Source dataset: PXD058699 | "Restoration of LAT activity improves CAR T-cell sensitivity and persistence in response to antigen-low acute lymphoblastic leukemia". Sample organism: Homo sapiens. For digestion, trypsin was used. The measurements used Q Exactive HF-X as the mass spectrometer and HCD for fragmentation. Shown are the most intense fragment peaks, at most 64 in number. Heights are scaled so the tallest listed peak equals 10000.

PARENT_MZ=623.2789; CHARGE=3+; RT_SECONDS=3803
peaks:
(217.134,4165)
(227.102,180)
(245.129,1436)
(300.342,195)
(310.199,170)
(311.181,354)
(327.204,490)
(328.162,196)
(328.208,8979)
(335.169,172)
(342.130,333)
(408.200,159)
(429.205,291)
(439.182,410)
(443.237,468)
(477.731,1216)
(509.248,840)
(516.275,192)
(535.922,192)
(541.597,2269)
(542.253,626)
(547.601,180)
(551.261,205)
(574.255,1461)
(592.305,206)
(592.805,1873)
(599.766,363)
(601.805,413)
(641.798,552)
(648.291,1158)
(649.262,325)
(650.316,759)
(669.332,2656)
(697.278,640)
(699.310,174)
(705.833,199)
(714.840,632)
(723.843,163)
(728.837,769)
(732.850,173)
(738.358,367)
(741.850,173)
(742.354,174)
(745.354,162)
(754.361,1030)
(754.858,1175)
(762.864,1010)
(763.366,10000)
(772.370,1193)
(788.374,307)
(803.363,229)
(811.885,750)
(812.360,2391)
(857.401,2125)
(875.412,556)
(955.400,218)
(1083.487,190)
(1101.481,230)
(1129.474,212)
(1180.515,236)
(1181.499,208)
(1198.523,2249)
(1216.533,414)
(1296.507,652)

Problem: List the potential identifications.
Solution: FPPEDFR(+6)HS(ph)PEDFR(+6) (almost certain, 99%)

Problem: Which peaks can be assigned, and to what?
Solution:
a2: 217.134
internal PE: 227.102
b2: 245.129
y2-H2O: 310.199
y2-NH3: 311.181
y2: 328.208
y5^2+: 335.169
internal PED: 342.130
internal PPED: 439.182
y3: 443.237
b9-H3PO4^2+: 551.261
y13^3+: 574.255
y9-H3PO4^2+: 592.805
y9^2+: 641.798
y10-H3PO4^2+: 650.316
y5: 669.332
y10^2+: 699.310
y11-H3PO4^2+: 714.840
y6-H3PO4: 738.358
y12-H3PO4^2+: 763.366
y12-H2O^2+: 803.363
y13-H3PO4^2+: 811.885
y12^2+: 812.360
y7-H3PO4: 875.412
b9-H2O: 1181.499